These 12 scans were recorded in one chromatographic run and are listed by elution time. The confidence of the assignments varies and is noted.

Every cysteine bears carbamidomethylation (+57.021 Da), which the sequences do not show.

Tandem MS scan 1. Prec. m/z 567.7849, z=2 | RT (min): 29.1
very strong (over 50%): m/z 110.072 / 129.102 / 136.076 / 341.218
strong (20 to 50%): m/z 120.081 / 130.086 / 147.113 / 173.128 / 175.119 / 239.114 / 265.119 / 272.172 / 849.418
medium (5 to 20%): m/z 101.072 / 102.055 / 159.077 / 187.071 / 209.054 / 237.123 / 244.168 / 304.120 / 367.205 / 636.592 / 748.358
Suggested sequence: unidentified
Neutral mass: 1133.555 Da

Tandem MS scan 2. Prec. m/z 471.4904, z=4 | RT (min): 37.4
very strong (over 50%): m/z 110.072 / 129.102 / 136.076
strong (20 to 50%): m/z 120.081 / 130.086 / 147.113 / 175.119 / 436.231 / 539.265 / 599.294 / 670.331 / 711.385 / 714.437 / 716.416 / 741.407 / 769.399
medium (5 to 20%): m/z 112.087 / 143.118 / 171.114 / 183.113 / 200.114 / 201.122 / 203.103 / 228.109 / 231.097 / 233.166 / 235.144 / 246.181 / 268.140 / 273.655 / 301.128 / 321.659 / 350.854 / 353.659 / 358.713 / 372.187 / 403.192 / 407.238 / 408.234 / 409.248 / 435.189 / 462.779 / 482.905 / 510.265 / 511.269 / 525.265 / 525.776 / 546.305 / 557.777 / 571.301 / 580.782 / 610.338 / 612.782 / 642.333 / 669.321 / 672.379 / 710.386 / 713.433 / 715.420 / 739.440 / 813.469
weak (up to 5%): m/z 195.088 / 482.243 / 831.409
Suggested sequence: not identified
Neutral mass: 1881.932 Da

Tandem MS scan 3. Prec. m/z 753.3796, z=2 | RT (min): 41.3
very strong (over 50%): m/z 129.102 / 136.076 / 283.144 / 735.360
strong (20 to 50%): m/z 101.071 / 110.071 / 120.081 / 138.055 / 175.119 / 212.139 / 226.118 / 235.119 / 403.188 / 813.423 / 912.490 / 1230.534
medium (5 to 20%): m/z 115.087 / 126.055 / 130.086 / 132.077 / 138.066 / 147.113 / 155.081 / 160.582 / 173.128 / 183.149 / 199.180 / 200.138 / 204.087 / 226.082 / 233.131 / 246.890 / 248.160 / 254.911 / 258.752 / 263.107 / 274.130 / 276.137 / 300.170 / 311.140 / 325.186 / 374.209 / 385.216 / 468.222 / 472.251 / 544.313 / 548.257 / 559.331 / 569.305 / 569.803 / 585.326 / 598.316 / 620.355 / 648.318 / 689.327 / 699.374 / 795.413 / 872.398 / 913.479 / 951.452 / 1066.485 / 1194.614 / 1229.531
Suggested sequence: no confident match
Neutral mass: 1504.745 Da

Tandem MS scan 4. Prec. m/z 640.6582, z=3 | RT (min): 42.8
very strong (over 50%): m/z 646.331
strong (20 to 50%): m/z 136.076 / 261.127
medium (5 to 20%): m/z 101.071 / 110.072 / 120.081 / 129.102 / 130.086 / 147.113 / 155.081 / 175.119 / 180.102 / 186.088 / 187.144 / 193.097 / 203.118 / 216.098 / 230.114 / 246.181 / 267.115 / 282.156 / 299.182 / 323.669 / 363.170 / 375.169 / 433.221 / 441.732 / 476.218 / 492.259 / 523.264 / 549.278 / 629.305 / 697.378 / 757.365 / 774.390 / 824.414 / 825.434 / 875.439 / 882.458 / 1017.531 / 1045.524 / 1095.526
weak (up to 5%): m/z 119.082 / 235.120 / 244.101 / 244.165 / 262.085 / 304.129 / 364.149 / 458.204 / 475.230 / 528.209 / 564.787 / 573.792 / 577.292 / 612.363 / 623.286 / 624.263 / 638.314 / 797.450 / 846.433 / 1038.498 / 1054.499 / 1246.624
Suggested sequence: no reliable match
Neutral mass: 1918.953 Da

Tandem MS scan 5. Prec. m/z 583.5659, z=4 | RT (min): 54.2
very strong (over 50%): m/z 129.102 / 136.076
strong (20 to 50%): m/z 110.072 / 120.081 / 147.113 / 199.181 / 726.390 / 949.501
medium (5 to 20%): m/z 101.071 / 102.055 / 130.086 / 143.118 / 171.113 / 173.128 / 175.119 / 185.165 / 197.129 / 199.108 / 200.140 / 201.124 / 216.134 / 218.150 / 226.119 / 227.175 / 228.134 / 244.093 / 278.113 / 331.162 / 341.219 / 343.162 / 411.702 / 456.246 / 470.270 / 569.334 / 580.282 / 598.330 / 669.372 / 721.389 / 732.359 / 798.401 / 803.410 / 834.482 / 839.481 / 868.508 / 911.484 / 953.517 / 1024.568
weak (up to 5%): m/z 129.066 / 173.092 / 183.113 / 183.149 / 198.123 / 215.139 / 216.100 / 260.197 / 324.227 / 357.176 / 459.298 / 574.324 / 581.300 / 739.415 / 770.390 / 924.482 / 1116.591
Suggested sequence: not identified
Neutral mass: 2330.234 Da

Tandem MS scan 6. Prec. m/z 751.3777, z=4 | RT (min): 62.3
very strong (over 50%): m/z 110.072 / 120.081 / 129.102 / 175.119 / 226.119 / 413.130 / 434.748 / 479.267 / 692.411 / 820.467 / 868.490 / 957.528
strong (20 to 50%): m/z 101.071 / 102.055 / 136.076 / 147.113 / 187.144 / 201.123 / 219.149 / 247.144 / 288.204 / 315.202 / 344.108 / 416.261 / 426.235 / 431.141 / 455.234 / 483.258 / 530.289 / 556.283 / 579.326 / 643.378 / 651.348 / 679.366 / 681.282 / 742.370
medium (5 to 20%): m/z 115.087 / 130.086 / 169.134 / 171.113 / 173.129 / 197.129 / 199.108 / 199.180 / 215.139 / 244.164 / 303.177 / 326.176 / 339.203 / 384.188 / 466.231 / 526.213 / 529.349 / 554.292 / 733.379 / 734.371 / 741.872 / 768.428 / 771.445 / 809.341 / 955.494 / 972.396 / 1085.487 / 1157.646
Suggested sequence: unknown
Neutral mass: 3001.482 Da

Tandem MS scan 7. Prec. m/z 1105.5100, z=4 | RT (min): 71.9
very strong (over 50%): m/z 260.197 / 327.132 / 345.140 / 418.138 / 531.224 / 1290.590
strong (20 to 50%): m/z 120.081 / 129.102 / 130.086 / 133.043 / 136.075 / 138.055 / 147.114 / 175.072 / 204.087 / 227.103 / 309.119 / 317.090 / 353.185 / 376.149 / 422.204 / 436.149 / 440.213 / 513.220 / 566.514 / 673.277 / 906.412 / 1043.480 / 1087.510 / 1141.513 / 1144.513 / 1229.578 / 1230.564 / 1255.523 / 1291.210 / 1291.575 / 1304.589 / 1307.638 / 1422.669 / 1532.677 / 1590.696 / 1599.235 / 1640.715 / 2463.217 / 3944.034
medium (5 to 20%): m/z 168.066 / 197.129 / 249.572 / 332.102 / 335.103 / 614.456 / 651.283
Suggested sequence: no confident match
Neutral mass: 4418.011 Da

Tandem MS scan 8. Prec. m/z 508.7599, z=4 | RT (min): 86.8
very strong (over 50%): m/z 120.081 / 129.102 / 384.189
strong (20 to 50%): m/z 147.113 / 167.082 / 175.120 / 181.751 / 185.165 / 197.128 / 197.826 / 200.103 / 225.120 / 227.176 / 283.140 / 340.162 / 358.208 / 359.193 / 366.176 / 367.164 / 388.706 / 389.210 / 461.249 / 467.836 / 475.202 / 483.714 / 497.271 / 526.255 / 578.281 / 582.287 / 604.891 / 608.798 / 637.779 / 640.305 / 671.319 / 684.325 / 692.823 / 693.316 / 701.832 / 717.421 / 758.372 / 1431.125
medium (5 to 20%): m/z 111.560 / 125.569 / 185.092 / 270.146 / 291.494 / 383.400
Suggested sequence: not identified
Neutral mass: 2031.010 Da

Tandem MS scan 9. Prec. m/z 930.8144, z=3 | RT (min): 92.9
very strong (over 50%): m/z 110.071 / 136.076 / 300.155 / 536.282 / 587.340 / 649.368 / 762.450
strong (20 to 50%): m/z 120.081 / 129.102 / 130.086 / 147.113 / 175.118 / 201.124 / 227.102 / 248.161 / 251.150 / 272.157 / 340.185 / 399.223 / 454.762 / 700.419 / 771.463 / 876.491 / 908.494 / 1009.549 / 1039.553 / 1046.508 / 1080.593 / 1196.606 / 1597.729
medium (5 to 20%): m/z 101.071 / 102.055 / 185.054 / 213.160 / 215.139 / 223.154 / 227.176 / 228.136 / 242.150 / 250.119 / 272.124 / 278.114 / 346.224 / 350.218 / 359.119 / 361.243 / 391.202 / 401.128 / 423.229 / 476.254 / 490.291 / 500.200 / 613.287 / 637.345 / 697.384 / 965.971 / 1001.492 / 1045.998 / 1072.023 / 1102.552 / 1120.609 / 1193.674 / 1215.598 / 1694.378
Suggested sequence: unidentified
Neutral mass: 2789.421 Da

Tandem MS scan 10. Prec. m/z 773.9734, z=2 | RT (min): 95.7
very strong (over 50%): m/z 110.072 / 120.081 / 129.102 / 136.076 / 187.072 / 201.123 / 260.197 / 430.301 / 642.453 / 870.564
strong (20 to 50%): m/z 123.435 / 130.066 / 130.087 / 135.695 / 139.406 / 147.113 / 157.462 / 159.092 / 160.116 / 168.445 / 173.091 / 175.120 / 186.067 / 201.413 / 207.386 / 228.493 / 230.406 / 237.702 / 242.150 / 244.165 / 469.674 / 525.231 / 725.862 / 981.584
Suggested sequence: unassigned
Neutral mass: 1545.932 Da

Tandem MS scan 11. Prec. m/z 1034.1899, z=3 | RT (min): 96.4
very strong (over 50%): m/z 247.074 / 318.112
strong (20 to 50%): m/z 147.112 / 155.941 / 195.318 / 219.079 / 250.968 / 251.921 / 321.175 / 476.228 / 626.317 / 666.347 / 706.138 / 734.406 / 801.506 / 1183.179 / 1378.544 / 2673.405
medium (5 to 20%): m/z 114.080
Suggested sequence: no peptide assigned
Neutral mass: 3099.548 Da

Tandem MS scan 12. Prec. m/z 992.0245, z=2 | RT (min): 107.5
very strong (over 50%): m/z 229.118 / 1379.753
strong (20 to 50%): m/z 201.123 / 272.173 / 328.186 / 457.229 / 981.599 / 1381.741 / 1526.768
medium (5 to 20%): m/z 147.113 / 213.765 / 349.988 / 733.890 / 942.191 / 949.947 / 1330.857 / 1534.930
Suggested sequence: DLVEFPADDLELLLQPR 0.90
Formula: C90H143N21O29 | Bonds covered: 5 of 16 | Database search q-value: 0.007 | From protein: Dedicator of cytokinesis protein 6 (DOCK6, Q96HP0) | Location: 74-90 | Neutral mass: 1982.034 Da
Assignments: 272.173: y2+, 1379.753: y12+, 229.118: b2+, 328.186: b3+, 457.229: b4+, 201.123: a2+

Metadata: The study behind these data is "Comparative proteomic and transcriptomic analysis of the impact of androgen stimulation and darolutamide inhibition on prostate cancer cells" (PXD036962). The analysed material came from Homo sapiens. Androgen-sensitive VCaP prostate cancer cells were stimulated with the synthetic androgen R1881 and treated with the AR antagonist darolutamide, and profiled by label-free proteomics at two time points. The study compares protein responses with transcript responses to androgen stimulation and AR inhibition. Experimental condition: strain: VCaP; material: prostate cancer cell line. Proteins were proteolysed with trypsin. Instrument used: Q Exactive Plus. Fragmentation used: HCD.